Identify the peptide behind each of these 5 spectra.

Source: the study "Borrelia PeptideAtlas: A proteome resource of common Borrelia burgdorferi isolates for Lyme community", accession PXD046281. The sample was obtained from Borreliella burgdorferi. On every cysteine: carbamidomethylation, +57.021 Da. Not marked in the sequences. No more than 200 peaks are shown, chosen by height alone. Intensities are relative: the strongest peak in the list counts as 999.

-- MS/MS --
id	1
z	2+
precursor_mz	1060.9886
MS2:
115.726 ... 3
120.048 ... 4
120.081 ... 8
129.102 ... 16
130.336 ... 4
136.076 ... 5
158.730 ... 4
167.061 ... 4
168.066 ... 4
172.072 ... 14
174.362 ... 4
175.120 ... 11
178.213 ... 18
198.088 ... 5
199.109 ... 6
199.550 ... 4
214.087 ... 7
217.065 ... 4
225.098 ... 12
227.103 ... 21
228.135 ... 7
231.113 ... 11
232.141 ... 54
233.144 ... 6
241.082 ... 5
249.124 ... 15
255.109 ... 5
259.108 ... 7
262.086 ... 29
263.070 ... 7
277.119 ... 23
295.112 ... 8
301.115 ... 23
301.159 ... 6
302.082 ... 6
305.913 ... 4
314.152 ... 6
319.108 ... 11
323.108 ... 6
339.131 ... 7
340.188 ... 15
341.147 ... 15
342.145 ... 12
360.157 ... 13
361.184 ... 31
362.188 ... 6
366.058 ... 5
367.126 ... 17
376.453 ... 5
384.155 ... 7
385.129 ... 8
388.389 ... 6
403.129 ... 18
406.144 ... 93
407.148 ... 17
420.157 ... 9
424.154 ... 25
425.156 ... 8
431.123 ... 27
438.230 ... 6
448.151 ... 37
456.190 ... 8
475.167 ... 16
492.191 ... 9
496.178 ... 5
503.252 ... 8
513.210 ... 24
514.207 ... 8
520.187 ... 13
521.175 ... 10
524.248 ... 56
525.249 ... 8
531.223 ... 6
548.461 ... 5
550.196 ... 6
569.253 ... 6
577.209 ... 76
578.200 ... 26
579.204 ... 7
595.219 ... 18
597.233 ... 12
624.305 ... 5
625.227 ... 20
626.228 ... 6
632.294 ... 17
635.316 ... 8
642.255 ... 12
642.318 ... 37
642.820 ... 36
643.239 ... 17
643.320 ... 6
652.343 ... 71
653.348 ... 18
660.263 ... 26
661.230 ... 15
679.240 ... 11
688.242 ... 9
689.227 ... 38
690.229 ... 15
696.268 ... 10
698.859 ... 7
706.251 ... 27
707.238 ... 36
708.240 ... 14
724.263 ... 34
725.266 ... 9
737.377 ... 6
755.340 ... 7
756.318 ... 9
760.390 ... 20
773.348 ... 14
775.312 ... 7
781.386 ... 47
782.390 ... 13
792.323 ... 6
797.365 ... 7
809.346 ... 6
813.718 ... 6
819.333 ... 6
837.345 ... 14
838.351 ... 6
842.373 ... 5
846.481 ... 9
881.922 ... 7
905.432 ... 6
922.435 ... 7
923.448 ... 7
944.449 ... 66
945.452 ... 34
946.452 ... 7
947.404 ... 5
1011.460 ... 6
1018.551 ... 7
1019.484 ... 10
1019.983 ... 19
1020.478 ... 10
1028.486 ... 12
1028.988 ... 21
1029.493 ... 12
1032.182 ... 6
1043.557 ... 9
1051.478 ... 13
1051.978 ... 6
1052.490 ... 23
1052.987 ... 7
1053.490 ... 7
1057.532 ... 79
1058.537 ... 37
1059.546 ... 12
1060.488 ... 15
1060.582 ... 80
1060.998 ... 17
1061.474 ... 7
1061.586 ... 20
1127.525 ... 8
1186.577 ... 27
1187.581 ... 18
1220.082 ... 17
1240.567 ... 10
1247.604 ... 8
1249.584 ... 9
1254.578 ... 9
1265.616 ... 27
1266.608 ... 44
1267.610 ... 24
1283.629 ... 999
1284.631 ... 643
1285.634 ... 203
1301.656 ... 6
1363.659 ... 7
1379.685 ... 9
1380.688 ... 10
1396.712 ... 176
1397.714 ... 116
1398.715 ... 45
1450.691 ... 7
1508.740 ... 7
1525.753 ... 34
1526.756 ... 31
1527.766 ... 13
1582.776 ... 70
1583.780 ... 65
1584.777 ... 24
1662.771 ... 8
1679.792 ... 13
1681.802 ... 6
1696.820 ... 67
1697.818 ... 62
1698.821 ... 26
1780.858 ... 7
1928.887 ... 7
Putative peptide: EFM(+15.99)NGEIPELYEKYEGR via the M+1 peak
Confidence: very high
Molecular formula: C94H138N22O32S
Annotated peaks:
- 1283.629: y10
- 1284.631: y10 M+1
- 1285.634: y10 M+2
- 1396.712: y11
- 1397.714: y11 M+1
- 406.144: b3-H2O
- 1057.532: y8
- 577.209: b5-H2O
- 652.343: y5
- 1582.776: y13
- 1696.820: y14
- 944.449: y7
- 1583.780: y13 M+1
- 1697.818: y14 M+1
- 524.248: y4
- 232.141: y2
- 781.386: y6
- 1398.715: y11 M+2
- 1266.608: y10-NH3
- 1058.537: y8 M+1
- 448.151: int. M(+15.99)NGE
- 642.318: y10++
- 707.238: b6-NH3
- 642.820: y10++ M+1
- 724.263: b6
- 945.452: y7 M+1
- 1525.753: y12
- 1526.756: y12 M+1
- 361.184: y3
- 262.086: int. M(+15.99)N
- 1265.616: y10-H2O
- 1186.577: y9
- 706.251: b6-H2O
- 1698.821: y14 M+2
- 660.263: b6-CH4SO
- 424.154: b3
- 1267.610: y10-NH3 M+1
- 1584.777: y13 M+2
- 277.119: b2
- 301.115: int. NGE
- 1028.988: prec-CH4SO++ M+1
- 227.103: int. PE
- 760.390: int. PELYEK
- 653.348: y5 M+1
- 595.219: b5
- 1187.581: y9 M+1
- 407.148: b3-H2O M+1
- 632.294: int. PELYE
- 1060.998: prec++ M+1
- 340.188: int. EIP
- 249.124: a2
- 1060.488: prec++
- 172.072: int. NG
- 837.345: b7
- 773.348: b7-CH4SO
- 708.240: b6-NH3 M+1
- 360.157: b3-CH4SO
- 782.390: y6 M+1
- 1051.478: prec-H2O++
- 1527.766: y12 M+2
- 1679.792: y14-NH3
- 520.187: b4-H2O
- 1028.486: prec-CH4SO++
- 1029.493: prec-CH4SO++ M+2
- 1059.546: y8 M+2
- 319.108: int. M(+15.99)NG
- 175.120: y1
- 696.268: a6
- 1380.688: y11-NH3 M+1
- 521.175: b4-NH3
- 1379.685: y11-NH3
- 725.266: b6 M+1
- 503.252: int. PELY
- 120.081: immonium F
- 295.112: int. FM(+15.99)
- 425.156: b3 M+1
- 525.249: y4 M+1
- 635.316: y5-NH3
- 698.859: y11++
- 1508.740: y12-NH3
- 946.452: y7 M+2
- 922.435: y15++
- 259.108: b2-H2O
- 643.320: y10++ M+2
- 199.109: int. PE-CO
- 233.144: y2 M+1
- 819.333: b7-H2O
- 1051.978: prec-H2O++ M+1
- 838.351: b7 M+1
- 531.223: b5-CH4SO
- 362.188: y3 M+1
- 809.346: a7
- 136.076: immonium Y

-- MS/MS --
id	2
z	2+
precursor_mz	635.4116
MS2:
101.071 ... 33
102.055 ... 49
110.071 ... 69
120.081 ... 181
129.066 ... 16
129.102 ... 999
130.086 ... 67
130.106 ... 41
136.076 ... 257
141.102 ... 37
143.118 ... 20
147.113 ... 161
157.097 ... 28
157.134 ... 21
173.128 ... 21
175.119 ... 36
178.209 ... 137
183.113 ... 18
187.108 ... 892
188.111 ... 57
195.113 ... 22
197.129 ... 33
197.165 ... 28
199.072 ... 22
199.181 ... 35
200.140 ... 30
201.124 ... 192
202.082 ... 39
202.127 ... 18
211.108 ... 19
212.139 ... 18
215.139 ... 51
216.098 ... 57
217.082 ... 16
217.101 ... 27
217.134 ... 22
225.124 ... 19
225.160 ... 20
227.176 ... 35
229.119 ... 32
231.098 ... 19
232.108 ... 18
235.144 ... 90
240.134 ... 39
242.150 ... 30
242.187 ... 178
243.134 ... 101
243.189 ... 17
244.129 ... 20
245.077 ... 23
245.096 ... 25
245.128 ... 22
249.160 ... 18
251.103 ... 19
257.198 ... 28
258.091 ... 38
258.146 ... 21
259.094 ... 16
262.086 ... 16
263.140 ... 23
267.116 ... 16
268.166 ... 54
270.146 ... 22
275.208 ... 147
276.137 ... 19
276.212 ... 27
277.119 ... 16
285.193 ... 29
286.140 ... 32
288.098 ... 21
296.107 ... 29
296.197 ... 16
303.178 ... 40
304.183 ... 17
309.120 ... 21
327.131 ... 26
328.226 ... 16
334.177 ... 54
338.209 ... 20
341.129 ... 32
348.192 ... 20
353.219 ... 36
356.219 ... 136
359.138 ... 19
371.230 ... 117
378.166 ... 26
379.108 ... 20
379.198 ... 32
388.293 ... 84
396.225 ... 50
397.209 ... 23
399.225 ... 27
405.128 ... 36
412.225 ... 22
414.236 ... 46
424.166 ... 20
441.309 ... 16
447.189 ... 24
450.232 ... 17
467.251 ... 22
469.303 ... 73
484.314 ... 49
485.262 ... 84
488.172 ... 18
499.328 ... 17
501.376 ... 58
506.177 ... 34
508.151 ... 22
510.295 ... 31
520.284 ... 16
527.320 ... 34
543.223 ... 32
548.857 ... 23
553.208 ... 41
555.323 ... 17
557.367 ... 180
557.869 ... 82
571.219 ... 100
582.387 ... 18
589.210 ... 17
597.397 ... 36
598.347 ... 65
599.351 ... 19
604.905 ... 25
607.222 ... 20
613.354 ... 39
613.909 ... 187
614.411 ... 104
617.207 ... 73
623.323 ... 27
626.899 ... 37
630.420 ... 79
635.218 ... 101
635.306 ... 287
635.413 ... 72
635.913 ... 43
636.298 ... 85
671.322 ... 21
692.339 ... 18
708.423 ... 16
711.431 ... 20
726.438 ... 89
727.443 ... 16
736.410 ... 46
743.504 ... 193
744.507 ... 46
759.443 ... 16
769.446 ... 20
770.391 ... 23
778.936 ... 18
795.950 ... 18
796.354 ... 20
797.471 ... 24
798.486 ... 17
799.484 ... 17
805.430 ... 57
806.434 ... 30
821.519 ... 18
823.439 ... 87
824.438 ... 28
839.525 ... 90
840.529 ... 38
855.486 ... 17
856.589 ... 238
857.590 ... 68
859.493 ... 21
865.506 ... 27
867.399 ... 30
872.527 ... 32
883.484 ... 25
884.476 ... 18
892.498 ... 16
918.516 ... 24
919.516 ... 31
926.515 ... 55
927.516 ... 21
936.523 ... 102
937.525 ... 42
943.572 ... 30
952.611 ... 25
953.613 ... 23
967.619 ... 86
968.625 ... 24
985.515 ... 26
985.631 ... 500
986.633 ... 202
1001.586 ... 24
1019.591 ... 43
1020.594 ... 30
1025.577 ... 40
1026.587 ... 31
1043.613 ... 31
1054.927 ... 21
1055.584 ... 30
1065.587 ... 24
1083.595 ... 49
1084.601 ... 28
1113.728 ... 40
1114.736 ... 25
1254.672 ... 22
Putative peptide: (+42.01)-LKEILEILKK via the M+1 peak
Confidence: high
Molecular formula: C60H109N13O16
Annotated peaks:
- 129.102: y1-H2O
- 985.631: y8
- 856.589: y7
- 986.633: y8 M+1
- 743.504: y6
- 557.367: y9++
- 147.113: y1
- 275.208: y2
- 356.219: int. EIL
- 371.230: int. KEI
- 967.619: y8-H2O
- 388.293: y3
- 485.262: int. EILE
- 557.869: y9++ M+1
- 630.420: y5
- 469.303: int. ILEI
- 857.590: y7 M+1
- 130.086: y1-NH3
- 501.376: y4
- 102.055: immonium E
- 484.314: y8-H2O++
- 744.507: y6 M+1
- 130.106: y1-H2O M+1
- 1113.728: y9
- 353.219: int. KEI-H2O
- 257.198: y2-H2O
- 276.212: y2 M+1
- 1114.736: y9 M+1
- 968.625: y8-H2O M+1
- 548.857: y9-NH3++
- 338.209: int. EIL-H2O

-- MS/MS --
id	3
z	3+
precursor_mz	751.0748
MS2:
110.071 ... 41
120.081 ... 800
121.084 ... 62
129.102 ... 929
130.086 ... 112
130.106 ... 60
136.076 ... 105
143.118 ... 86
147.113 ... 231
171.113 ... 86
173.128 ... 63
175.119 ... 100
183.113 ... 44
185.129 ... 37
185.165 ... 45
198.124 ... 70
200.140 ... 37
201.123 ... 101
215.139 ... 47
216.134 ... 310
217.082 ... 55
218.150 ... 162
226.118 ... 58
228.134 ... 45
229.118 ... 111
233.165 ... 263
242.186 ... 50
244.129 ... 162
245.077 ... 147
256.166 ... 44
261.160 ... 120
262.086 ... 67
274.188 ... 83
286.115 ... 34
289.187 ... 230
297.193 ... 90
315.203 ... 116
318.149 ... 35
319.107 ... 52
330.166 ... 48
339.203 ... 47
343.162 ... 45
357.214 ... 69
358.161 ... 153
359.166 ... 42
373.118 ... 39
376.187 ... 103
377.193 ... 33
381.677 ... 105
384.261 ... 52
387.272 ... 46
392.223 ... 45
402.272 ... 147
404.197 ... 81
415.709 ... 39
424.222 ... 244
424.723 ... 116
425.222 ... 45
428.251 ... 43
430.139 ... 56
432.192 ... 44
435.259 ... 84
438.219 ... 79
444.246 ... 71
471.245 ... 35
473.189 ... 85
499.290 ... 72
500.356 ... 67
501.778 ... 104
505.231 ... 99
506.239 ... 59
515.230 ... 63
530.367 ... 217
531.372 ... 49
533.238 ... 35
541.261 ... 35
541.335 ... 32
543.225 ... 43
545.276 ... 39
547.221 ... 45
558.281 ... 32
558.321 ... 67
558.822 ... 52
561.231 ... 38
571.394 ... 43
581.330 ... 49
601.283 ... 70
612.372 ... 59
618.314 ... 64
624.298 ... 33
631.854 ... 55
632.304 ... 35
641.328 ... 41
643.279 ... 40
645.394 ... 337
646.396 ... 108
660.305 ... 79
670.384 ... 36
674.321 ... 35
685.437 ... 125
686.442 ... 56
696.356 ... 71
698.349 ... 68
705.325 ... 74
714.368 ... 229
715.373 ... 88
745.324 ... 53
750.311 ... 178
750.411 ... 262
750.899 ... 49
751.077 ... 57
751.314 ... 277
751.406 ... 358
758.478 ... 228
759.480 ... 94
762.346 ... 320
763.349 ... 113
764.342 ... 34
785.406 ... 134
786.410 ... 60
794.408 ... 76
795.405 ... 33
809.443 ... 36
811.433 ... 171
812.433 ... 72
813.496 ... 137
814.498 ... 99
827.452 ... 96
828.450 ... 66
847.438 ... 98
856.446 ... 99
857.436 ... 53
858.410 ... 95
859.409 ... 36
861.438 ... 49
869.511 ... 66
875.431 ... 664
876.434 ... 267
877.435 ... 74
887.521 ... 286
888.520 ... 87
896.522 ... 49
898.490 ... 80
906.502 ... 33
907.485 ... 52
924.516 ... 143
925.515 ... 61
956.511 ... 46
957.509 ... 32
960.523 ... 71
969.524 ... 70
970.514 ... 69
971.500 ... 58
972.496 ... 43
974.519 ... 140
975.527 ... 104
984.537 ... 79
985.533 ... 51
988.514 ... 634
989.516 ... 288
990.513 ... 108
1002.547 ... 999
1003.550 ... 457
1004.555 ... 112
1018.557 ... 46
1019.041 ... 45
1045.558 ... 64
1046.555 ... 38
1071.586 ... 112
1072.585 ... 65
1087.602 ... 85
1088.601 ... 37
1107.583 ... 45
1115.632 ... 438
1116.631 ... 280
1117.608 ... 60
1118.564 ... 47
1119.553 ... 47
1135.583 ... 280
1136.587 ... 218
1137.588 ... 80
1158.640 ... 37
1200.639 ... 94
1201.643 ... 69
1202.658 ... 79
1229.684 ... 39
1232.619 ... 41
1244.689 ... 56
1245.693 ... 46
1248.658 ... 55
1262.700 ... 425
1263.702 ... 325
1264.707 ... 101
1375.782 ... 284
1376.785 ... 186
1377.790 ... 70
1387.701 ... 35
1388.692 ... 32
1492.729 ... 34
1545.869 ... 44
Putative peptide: SKVENM(+15.99)GIIFIDEIDKIAAK via the M+1 peak
Confidence: very high
Molecular formula: C100H168N24O32S
Annotated peaks:
- 1002.547: y9
- 129.102: y1-H2O
- 120.081: immonium F
- 875.431: b8
- 988.514: b9
- 1003.550: y9 M+1
- 1115.632: y10
- 1262.700: y11
- 645.394: y6
- 1263.702: y11 M+1
- 762.346: b7
- 216.134: b2
- 989.516: b9 M+1
- 887.521: y8
- 1375.782: y12
- 1116.631: y10 M+1
- 1135.583: b10
- 876.434: b8 M+1
- 233.165: int. IF-CO
- 147.113: y1
- 289.187: y3
- 758.478: y7
- 1136.587: b10 M+1
- 530.367: y5
- 1376.785: y12 M+1
- 811.433: b8-CH4SO
- 218.150: y2
- 244.129: int. DK
- 358.161: int. IDE
- 245.077: int. DE
- 402.272: y4
- 924.516: b9-CH4SO
- 261.160: int. IF
- 315.203: b3
- 763.349: b7 M+1
- 130.086: y1-NH3
- 1071.586: b10-CH4SO
- 1004.555: y9 M+2
- 229.118: int. VE
- 990.513: b9 M+2
- 646.396: y6 M+1
- 381.677: b7++
- 501.778: y9++
- 376.187: int. FID
- 1264.707: y11 M+2
- 201.123: y2-NH3
- 505.231: int. FIDE
- 847.438: a8
- 858.410: b8-NH3
- 759.480: y7 M+1
- 297.193: b3-H2O
- 888.520: y8 M+1
- 143.118: int. GI-CO
- 171.113: int. GI
- 473.189: int. DEID
- 435.259: y8-H2O++
- 1137.588: b10 M+2
- 984.537: y9-H2O
- 438.219: b8++
- 794.408: b14-H2O++
- 705.325: b6
- 877.435: b8 M+2
- 812.433: b8-CH4SO M+1
- 960.523: a9
- 444.246: b4
- 1377.790: y12 M+2
- 198.124: b2-H2O
- 357.214: int. KVE
- 698.349: b7-CH4SO
- 558.321: y10++
- 262.086: int. NM(+15.99)
- 869.511: y8-H2O
- 1072.585: b10-CH4SO M+1
- 121.084: immonium F M+1
- 925.515: b9-CH4SO M+1
- 130.106: y1-H2O M+1
- 506.239: int. FIDE M+1
- 1244.689: y11-H2O
- 1248.658: b11
- 217.082: int. DE-CO
- 631.854: y11++
- 745.324: b7-NH3
- 558.822: y10++ M+1
- 319.107: int. NM(+15.99)G
- 384.261: y4-H2O
- 985.533: y9-H2O M+1
- 242.186: int. KI
- 531.372: y5 M+1
- 1119.553: b10-NH3 M+1
- 1118.564: b10-NH3
- 339.203: int. KVE-H2O
- 1245.693: y11-H2O M+1
- 1107.583: a10
- 343.162: int. VEN
- 432.192: int. NM(+15.99)GI
- 256.166: int. IAA
- 428.251: int. DKIA
- 359.166: int. IDE M+1
- 641.328: b6-CH4SO
- 200.140: y2-H2O
- 185.129: int. IA
- 859.409: b8-NH3 M+1
- 318.149: int. M(+15.99)GI
- 471.245: int. IDEI
- 541.261: b5-NH3
- 1492.729: b13
- 764.342: b7 M+2
- 377.193: int. FID M+1

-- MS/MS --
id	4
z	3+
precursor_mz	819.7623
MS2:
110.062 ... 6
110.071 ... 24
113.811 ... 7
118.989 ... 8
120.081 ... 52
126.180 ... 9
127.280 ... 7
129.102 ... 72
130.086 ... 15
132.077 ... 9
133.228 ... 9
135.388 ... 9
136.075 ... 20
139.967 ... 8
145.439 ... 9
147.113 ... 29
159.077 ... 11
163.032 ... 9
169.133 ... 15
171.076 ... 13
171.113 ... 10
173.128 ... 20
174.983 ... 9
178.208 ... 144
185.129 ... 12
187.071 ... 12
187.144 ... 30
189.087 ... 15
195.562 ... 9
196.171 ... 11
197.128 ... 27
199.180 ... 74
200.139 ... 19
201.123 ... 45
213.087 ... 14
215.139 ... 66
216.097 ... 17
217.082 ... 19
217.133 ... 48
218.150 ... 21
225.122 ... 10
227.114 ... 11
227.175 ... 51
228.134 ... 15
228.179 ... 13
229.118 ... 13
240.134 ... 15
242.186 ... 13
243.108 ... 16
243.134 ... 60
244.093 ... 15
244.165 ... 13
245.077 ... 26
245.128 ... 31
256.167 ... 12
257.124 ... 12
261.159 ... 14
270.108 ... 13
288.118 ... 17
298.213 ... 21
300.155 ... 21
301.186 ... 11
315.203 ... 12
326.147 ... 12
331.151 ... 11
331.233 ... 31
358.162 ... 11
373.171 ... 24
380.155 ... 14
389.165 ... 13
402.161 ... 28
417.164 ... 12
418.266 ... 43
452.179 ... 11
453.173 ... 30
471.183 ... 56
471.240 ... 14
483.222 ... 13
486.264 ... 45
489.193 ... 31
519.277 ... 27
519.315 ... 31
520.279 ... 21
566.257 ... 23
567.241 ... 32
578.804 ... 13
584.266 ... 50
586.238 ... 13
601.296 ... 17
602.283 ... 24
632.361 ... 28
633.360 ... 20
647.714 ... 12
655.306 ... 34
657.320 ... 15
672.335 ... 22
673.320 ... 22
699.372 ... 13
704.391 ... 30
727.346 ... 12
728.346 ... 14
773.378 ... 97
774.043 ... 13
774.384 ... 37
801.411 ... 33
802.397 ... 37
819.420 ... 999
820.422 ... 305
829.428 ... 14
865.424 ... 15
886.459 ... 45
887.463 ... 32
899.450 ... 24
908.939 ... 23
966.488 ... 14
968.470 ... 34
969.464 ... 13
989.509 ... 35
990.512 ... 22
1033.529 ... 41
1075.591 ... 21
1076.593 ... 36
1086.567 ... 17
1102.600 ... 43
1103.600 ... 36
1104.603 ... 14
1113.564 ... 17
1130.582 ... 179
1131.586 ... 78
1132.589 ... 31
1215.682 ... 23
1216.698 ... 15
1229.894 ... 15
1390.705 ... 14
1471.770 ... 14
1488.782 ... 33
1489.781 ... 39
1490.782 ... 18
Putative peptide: IELSGAQEASINLPFITADANGPK via the M+1 peak
Confidence: high
Molecular formula: C108H174N28O37
Annotated peaks:
- 819.420: prec+++
- 1130.582: y11
- 773.378: y8
- 1131.586: y11 M+1
- 129.102: y1-H2O
- 215.139: a2
- 243.134: b2
- 120.081: immonium F
- 584.266: y6-NH3
- 886.459: y9
- 486.264: y5
- 1033.529: y10
- 774.384: y8 M+1
- 968.470: b10-H2O
- 655.306: y7-NH3
- 887.463: y9 M+1
- 1132.589: y11 M+2
- 147.113: y1
- 899.450: b9
- 672.335: y7
- 601.296: y6
- 288.118: int. EAS
- 1113.564: y11-NH3
- 216.097: int. SGA
- 243.108: int. ANG
- 130.086: y1-NH3
- 969.464: b10-H2O M+1
- 270.108: int. EAS-H2O
- 244.165: y2
- 699.372: b7
- 257.124: int. GAQ
- 301.186: y3
- 225.122: b2-H2O

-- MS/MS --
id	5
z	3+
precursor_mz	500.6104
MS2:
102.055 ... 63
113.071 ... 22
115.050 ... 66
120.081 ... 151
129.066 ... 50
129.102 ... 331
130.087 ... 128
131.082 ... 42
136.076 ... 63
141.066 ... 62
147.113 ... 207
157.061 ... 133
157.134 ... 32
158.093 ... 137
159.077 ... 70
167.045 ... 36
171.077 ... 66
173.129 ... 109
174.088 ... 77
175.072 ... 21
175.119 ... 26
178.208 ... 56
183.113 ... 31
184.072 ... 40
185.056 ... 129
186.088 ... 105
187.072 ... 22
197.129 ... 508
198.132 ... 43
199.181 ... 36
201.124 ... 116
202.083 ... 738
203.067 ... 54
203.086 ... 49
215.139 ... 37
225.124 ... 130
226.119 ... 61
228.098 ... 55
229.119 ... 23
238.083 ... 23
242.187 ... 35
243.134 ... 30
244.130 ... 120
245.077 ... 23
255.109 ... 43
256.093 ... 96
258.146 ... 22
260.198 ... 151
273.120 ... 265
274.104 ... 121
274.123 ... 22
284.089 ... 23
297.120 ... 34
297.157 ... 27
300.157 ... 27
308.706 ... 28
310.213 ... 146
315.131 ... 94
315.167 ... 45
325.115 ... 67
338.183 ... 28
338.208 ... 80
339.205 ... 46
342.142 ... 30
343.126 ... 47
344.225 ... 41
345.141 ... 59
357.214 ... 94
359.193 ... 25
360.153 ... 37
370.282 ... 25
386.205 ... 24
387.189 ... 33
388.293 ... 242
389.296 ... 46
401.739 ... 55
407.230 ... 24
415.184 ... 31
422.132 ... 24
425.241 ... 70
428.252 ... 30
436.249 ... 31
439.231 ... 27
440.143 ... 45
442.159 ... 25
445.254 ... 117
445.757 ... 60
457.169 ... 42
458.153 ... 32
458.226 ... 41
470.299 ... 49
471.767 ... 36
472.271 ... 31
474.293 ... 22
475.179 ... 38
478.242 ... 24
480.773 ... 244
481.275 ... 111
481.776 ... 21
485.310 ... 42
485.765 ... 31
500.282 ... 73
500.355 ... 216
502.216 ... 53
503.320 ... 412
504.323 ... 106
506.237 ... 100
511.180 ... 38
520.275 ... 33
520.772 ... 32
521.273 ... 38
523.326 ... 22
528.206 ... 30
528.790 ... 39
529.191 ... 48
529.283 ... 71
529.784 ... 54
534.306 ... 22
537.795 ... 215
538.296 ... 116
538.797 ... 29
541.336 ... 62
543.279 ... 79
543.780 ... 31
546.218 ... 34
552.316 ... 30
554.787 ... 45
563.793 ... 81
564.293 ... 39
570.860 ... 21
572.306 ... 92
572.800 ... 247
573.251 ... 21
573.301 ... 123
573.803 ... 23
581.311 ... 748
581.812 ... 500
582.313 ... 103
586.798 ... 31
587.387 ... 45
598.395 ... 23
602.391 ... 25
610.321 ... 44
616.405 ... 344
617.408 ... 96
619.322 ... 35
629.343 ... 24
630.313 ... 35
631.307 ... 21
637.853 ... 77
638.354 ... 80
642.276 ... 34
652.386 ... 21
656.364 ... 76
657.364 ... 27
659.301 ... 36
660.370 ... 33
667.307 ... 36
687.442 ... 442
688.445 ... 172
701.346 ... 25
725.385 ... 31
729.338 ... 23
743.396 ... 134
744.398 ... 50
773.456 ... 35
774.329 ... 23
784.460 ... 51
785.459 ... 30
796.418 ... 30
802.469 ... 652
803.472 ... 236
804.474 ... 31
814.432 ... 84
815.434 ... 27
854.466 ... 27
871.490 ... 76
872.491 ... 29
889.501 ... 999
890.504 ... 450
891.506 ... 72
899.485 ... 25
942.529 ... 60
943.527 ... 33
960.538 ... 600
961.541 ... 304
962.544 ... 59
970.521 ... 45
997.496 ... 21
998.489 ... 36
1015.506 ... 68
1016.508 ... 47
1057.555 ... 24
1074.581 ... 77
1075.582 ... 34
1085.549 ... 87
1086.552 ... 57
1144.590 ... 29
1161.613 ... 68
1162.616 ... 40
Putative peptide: (-18.01)-ELISNASDAIDKLK via the M+1 peak
Confidence: very high
Molecular formula: C65H111N17O23
Annotated peaks:
- 889.501: y8
- 581.311: y11++
- 202.083: int. SN
- 802.469: y7
- 960.538: y9
- 197.129: a2
- 581.812: y11++ M+1
- 890.504: y8 M+1
- 687.442: y6
- 503.320: y4
- 616.405: y5
- 129.102: y1-H2O
- 961.541: y9 M+1
- 273.120: int. SNA
- 572.800: y11-NH3++
- 480.773: y9++
- 388.293: y3
- 803.472: y7 M+1
- 537.795: y10++
- 147.113: y1
- 688.445: y6 M+1
- 260.198: y2
- 310.213: a3
- 158.093: int. NA-CO
- 225.124: b2
- 185.056: int. SD-H2O
- 130.087: y1-NH3
- 573.301: y11-NH3++ M+1
- 274.104: int. ASD
- 244.130: int. DK
- 445.254: y8++
- 201.124: int. IS
- 538.296: y10++ M+1
- 481.275: y9++ M+1
- 173.129: int. IS-CO
- 504.323: y4 M+1
- 186.088: int. NA
- 582.313: y11++ M+2
- 256.093: int. ASD-H2O
- 617.408: y5 M+1
- 357.214: int. IDK
- 572.306: y11-H2O++
- 638.354: y12++ M+1
- 338.208: b3
- 637.853: y12++
- 1074.581: y10
- 174.088: int. SN-CO
- 871.490: y8-H2O
- 500.282: prec+++
- 891.506: y8 M+2
- 529.283: y10-NH3++
- 425.241: b4
- 159.077: int. AS
- 1161.613: y11
- 102.055: immonium E
- 141.066: int. AS-H2O
- 445.757: y8++ M+1
- 942.529: y9-H2O
- 345.141: int. ASDA
- 962.544: y9 M+2
- 401.739: y7++
- 203.067: int. SD
- 529.784: y10-NH3++ M+1
- 784.460: y7-H2O
- 470.299: int. IDKL
- 203.086: int. SN M+1
- 389.296: y3 M+1
- 315.167: int. ISN
- 610.321: b6
- 255.109: int. SNA-H2O
- 198.132: a2 M+1
- 131.082: int. AS-CO
- 485.310: y4-H2O
- 344.225: y6++
- 184.072: int. SN-H2O
- 1162.616: y11 M+1
- 528.790: y10-H2O++
- 521.273: b5-H2O
- 360.153: int. SNAS
- 471.767: y9-H2O++
- 242.187: y2-H2O
- 1075.582: y10 M+1
- 943.527: y9-H2O M+1
- 387.189: int. SDAI
- 472.271: y9-H2O++ M+1
- 183.113: int. IS-H2O
- 415.184: int. DAID
- 804.474: y7 M+2
- 436.249: y8-H2O++
- 785.459: y7-H2O M+1
- 428.252: int. LISN
- 872.491: y8-H2O M+1
- 1144.590: y11-NH3
- 538.797: y10++ M+2
- 308.706: y5++
- 297.157: int. ISN-H2O
- 300.157: int. DAI
- 370.282: y3-H2O
- 1057.555: y10-NH3
- 407.230: b4-H2O
- 629.343: y12-NH3++
- 386.205: int. ISNA
- 229.119: int. ID
- 598.395: y5-H2O
- 573.803: y11-NH3++ M+2
- 187.072: int. DA
- 274.123: int. SNA M+1
- 481.776: y9++ M+2
- 175.072: int. SD-CO